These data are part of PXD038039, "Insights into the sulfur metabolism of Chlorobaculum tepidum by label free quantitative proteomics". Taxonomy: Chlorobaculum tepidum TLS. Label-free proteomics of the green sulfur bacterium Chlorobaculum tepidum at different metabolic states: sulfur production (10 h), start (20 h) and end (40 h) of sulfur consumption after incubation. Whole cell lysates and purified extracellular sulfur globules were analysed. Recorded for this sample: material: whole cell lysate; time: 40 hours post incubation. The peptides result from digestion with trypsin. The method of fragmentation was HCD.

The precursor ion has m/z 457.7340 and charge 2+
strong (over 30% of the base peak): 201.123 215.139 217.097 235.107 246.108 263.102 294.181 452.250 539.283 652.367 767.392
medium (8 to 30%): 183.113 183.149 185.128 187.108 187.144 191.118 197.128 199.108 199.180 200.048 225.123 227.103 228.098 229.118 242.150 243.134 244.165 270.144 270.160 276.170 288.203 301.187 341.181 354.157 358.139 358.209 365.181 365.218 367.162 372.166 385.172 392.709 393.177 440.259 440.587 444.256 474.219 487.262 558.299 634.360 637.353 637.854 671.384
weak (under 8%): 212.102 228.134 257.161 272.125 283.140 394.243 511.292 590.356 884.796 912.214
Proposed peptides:
1. FDISSAFK 99%
Backbone bonds with an ion: 6 of 7
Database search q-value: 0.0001
Protein's organism: Chlorobaculum tepidum
Neutral mass: 913.453 Da
Order not shown by the fragments: F7-K8
Peak assignments: 183.113 int. IS-H2O | 201.123 int. IS | 228.098 int. SSA-H2O | 229.118 int. DI | 235.107 a2 | 246.108 int. SSA | 263.102 b2 | 270.144 y5 2+ | 276.170 y2-H2O | 294.181 y2 | 365.218 y3 | 393.177 int. SSAF | 452.250 y4 | 539.283 y5 | 634.360 y6-H2O | 652.367 y6 | 767.392 y7